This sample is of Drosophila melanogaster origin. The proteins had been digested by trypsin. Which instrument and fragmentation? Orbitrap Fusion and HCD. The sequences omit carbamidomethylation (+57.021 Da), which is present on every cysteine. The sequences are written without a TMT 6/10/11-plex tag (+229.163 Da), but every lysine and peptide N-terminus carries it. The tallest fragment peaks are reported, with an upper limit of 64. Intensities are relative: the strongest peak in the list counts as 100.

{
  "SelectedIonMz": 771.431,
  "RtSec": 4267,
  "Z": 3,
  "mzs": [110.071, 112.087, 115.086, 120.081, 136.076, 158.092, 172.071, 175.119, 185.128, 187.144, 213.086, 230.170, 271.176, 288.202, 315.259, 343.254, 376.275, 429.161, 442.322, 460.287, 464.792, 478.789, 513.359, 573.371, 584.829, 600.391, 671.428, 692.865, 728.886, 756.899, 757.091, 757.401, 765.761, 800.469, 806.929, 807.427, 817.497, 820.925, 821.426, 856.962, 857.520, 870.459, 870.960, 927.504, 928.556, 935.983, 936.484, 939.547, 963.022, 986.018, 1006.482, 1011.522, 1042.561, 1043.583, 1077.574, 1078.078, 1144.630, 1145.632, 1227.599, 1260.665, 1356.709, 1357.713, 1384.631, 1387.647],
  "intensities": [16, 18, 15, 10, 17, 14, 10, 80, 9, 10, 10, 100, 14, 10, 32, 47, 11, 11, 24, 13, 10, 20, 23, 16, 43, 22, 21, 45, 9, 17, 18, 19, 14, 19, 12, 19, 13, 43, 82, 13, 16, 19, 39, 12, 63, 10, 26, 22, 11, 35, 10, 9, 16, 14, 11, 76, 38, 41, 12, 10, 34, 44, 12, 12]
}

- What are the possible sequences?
  1) LVASAERPDTDAGQVLATLR - very strong

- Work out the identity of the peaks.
  R-NH3 immonium: 112.087
y1-NH3+: 158.092
y1+: 175.119
int. LA: 185.128
int. PD: 213.086
whole tag: 230.170
y2-NH3+: 271.176
y2+: 288.202
a1+: 315.259
b1+: 343.254
int. PDTD: 429.161
b2+: 442.322
y4+: 460.287
b7++: 478.789
b3+: 513.359
y5+: 573.371
b9++: 584.829
b4+: 600.391
b5+: 671.428
b11++: 692.865
b13++: 756.899
b13++ 13C: 757.401
precursor-NH3+++: 765.761
b6+: 800.469
b14++: 820.925
y15++: 821.426
y8+: 857.520
b15++: 870.459
b15++ 13C: 870.960
y9+: 928.556
y18++: 935.983
b7-NH3+: 939.547
y10+: 1043.583
y11+: 1144.630
y11+ 13C: 1145.632
y13+: 1356.709
y13+ 13C: 1357.713